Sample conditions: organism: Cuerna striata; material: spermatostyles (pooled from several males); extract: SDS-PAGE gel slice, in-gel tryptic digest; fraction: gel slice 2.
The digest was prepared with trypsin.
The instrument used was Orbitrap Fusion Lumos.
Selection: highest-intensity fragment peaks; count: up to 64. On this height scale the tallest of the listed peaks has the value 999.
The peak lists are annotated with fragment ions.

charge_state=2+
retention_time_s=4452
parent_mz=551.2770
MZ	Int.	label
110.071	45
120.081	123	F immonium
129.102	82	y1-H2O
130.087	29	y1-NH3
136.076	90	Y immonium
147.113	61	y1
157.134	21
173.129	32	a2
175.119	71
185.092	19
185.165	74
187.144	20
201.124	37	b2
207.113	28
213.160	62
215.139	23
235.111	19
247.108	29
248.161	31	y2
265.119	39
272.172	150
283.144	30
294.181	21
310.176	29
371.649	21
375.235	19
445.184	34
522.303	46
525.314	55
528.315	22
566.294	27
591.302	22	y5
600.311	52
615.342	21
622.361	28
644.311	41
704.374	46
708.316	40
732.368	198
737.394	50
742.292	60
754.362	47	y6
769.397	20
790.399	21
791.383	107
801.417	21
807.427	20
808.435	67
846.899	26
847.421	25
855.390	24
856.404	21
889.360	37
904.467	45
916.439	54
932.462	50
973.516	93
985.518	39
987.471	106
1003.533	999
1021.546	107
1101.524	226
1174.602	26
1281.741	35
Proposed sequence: ISFYDIN[+0.9840]TK
ID confidence: 0.70
Competing matches: something else (0.30)